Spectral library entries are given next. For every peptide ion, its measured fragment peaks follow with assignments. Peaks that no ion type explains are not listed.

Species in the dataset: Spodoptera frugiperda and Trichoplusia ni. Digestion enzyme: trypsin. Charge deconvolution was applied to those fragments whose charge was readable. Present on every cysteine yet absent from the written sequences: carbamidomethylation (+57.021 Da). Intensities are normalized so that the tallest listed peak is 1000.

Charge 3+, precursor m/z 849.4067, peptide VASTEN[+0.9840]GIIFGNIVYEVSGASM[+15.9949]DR
739.304, 1000 <y_7>; 1066.482, 847 <y_10-CH4SO>; 675.306, 720 <y_7-CH4SO>;
652.272, 609 <y_6>; 1204.584, 554 <b_12>; 1130.483, 521 <y_10>;
838.373, 515 <y_8>; 967.412, 422 <y_9>; 774.379, 414 <y_8-CH4SO>;
588.273, 376 <y_6-CH4SO>; 1165.547, 310 <y_11-CH4SO>; 886.454, 308 <b_9>;
136.076, 291 <Y immonium>; 1229.558, 291 <y_11>; 1317.667, 264 <b_13>;
293.113, 244 <int. YE>; 524.217, 180 <y_4>; 175.119, 176 <y_1>;
319.141, 163 <int. FGN>; 868.436, 151 <b_9-H2O>; 773.371, 122 <b_8>;
171.113, 116 <b_2>; 595.251, 115 <y_5>; 120.081, 103 <F immonium>;
1186.565, 102 <b_12-H2O>; 265.121, 62 <int. YE-CO>; 1033.522, 62 <b_10>;
432.228, 61 <int. IFGN>; 755.364, 59 <b_8-H2O>; 263.140, 56 <int. VY>
P(correct): 90%

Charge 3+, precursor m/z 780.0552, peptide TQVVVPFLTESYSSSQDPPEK
470.262, 1000 <y_4>; 230.114, 246 <b_2>; 974.448, 238 <y_9>;
136.075, 108 <Y immonium>; 329.182, 108 <b_3>; 428.251, 97 <b_4>;
527.318, 87 <b_5>; 771.443, 78 <b_7>; 800.374, 68 <y_7>;
373.211, 57 <y_3>; 147.113, 54 <y_1>; 245.129, 54 <int. PF>
P(correct): 99%